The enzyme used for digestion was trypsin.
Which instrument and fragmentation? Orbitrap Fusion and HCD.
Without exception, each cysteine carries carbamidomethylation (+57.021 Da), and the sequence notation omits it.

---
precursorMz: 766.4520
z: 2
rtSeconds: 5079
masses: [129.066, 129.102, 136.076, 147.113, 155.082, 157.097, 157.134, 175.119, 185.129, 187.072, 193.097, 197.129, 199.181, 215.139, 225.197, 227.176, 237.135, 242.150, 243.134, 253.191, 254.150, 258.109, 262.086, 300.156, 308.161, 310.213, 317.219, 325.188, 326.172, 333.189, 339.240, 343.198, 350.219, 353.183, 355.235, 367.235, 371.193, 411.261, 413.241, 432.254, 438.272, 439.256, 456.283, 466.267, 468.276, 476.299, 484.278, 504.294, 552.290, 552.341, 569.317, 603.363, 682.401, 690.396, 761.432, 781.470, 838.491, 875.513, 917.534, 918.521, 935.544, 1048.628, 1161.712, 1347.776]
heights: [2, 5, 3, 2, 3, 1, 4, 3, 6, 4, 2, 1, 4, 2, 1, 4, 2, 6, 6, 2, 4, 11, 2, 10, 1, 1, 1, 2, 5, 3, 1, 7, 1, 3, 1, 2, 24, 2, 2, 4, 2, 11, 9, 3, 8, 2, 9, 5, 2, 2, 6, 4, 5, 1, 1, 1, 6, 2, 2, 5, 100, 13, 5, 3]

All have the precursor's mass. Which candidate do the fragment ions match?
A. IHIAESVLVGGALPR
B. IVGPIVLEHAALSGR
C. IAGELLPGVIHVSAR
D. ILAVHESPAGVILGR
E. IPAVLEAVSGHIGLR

C - IAGELLPGVIHVSAR. Count of matched b and y ions: 2 for A, 3 for B, 16 for C, 3 for D and 2 for E.

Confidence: 99%
Fragment matches: [(175.119, "y1"), (333.189, "y3"), (432.254, "y4"), (569.317, "y5"), (682.401, "y6"), (781.470, "y7"), (838.491, "y8"), (935.544, "y9"), (468.276, "y9++"), (1048.628, "y10"), (1161.712, "y11"), (1347.776, "y13"), (185.129, "b2"), (242.150, "b3"), (371.193, "b4"), (484.278, "b5"), (552.290, "y5-NH3"), (917.534, "y9-H2O"), (918.521, "y9-NH3"), (353.183, "b4-H2O"), (466.267, "b5-H2O"), (157.134, "a2"), (343.198, "a4"), (456.283, "a5"), (129.066, "int AG"), (129.102, "int GV-CO"), (155.082, "int PG"), (157.097, "int GV"), (187.072, "int GE"), (199.181, "int LL-CO"), (215.139, "int EL-CO"), (227.176, "int LL"), (237.135, "int HV"), (243.134, "int EL"), (254.150, "int PGV"), (258.109, "int AGE"), (300.156, "int GEL"), (350.219, "int VIH"), (367.235, "int LPGV"), (413.241, "int GELL"), (504.294, "int PGVIH"), (603.363, "int PGVIHV")]